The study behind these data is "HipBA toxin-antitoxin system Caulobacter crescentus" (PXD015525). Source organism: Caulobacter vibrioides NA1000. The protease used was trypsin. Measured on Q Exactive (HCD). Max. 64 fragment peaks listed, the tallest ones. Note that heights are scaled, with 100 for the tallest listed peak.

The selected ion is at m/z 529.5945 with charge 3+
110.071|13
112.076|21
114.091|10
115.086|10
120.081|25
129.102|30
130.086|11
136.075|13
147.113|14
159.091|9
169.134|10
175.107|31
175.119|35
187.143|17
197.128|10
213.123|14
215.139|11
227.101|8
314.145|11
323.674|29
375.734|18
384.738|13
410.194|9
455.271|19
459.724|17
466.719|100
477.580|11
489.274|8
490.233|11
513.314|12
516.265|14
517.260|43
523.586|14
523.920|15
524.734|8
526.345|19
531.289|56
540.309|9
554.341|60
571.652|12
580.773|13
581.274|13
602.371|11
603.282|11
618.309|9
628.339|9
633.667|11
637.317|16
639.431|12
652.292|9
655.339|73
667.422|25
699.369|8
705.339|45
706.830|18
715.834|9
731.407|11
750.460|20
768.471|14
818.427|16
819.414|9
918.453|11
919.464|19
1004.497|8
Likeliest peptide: (+27.99)-ERLLDNGDRWER (40%)
Identified fragments:
159.09: imm(W)
175.12: y1+
314.15: b2+
323.67: y4++
466.72: y7++
523.59: prec-H2O+++
523.92: prec-NH3+++
540.31: b4+
580.77: y9++
581.27: y9++ isotope
637.32: y10++
655.34: b5+
706.83: b11++